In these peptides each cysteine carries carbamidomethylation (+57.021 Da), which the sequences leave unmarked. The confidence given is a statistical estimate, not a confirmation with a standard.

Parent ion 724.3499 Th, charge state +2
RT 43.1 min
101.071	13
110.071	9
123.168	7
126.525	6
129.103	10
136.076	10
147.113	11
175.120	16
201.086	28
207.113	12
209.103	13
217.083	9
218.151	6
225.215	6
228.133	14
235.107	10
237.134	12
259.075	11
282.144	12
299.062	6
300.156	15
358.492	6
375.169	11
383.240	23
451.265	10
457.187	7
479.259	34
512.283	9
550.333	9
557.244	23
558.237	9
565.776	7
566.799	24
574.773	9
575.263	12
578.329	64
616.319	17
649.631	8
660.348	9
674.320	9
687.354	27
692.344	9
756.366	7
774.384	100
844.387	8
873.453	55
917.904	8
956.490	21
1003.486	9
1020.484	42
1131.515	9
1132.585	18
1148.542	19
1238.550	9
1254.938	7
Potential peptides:
1) EAVQM(ox)VSANNNVR (confidence 0.99)
Precursor mass error: -2.3 ppm; Explained intensity: 51%; Backbone bonds with an ion: 8 of 12; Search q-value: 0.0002; Precursor neutral mass: 1446.685 Da
Assigned peaks: 101.071 = Q immonium, 175.120 = y1, 201.086 = b2, 228.133 = internal VQ, 282.144 = b3-H2O, 300.156 = b3, 375.169 = internal VQM(ox), 557.244 = b5-H2O, 565.776 = y10-H2O(2+), 574.773 = y10(2+), 616.319 = y5, 674.320 = b6, 687.354 = y6, 756.366 = y7-H2O, 774.384 = y7, 873.453 = y8, 956.490 = y9-CH4SO, 1020.484 = y9, 1131.515 = y10-NH3, 1148.542 = y10

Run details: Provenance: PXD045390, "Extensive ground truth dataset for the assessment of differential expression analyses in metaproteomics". Digestion was done with trypsin. The measurements used Orbitrap Exploris 480 as the mass spectrometer and HCD for fragmentation.